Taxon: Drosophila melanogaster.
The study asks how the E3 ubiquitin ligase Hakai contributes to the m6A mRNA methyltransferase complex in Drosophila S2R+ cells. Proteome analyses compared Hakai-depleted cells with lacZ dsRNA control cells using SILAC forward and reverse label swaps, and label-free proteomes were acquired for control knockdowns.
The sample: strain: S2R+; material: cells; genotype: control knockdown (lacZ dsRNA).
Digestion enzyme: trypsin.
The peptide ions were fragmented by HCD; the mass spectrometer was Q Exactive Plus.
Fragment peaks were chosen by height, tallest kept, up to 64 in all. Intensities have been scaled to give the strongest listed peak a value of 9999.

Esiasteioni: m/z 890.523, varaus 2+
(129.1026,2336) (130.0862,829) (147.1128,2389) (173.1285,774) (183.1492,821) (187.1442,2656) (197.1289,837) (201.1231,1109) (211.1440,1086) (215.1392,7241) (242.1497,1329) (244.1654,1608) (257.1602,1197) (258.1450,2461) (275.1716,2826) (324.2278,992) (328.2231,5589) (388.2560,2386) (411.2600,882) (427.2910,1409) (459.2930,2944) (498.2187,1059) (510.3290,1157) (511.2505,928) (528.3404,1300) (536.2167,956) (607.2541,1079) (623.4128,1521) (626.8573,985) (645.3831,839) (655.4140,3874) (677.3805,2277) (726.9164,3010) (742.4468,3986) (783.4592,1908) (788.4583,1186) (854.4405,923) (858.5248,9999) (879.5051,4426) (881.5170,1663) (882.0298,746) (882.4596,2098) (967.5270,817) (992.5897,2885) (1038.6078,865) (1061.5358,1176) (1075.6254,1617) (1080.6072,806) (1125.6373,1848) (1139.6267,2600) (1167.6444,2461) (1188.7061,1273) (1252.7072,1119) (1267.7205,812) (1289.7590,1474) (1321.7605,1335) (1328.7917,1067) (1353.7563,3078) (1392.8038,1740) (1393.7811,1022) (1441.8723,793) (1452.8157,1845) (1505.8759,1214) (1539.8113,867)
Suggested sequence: TLIVTLM[Oxidation]LHSPVALQK
Confidence in the match: firm
Chemical formula: C81H142N20O22S; Theoretical neutral mass: 1779.0328 Da; Intensity explained: 83%; Backbone bonds with an ion: 13 of 15; From protein: Exportin-2 (Cse1, Q9XZU1); Location: 97-112; Observed mass: 1779.031 Da; Order taken from the database: T1-L2, P11-V12
What each peak is:
- 858.52: precursor-CH4SO++
- 215.14: b2
- 328.22: b3
- 879.51: y8
- 742.45: y7
- 655.41: y6
- 1353.76: y12
- 726.92: y13++
- 459.29: y4
- 992.59: y9
- 275.17: y2
- 187.14: a2
- 1139.63: y10
- 258.15: y2-NH3
- 147.11: y1
- 388.26: y3
- 129.10: y1-H2O
- 677.38: y12++
- 783.46: y14++
- 1125.64: b10
- 1452.82: y13
- 1392.80: b13
- 881.52: precursor-H2O++
- 1075.63: y10-CH4SO
- 623.41: b6-H2O
- 1289.76: y12-CH4SO
- 427.29: b4
- 1321.76: b12
- 242.15: int LQ
- 528.34: b5
- 1188.71: y11-CH4SO
- 1505.88: b14
- 257.16: y2-H2O
- 788.46: b7
- 510.33: b5-H2O
- 1252.71: y11
- 201.12: int VT
- 1328.79: b13-CH4SO
- 626.86: y11++
- 1038.61: b9
- 645.38: y12-CH4SO++
- 197.13: b2-H2O
- 130.09: y1-NH3
- 1441.87: b14-CH4SO
- 173.13: int VT-CO